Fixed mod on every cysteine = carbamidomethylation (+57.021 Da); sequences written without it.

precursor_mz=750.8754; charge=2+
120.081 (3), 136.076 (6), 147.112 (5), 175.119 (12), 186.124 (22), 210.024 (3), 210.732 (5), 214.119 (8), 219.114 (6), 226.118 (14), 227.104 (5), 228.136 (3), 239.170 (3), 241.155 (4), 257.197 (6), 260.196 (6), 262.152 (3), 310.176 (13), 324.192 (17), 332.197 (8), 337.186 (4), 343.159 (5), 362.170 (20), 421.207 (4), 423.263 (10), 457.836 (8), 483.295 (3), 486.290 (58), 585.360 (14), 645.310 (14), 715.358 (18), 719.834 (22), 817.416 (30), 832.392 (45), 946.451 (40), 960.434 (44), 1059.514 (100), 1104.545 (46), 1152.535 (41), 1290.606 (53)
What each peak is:
  175.119 y1
  186.124 a2
  214.119 b2
  343.159 b3
  832.392 y6
  1059.514 y8
Matches:
1. NVEVVQVQWEDR, probability 0.90
Molecular formula: C65H101N19O22
Calculated mass: 1499.7369 Da
Error: -0.4 ppm
Explained intensity: 26%
Bonds covered: 5 of 11
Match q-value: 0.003
Source protein: Pherophorin domain-containing protein (CHLRE_06g272250v5, A0A2K3DNE7)
Protein positions: 482-493
Protein's organism: Chlamydomonas reinhardtii
Residues whose order the peaks leave open: N1-V2, V5-Q6, V7-D11

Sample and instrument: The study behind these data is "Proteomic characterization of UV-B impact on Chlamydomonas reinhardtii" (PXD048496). The analysed material came from Chlamydomonas reinhardtii. Conditions of this sample: material: cells, membrane-enriched pellet; treatment: control (UV-B blocked); time: 16 h; medium: High Salt Medium. Proteolysis: trypsin. What were the spectra measured on? Q Exactive HF.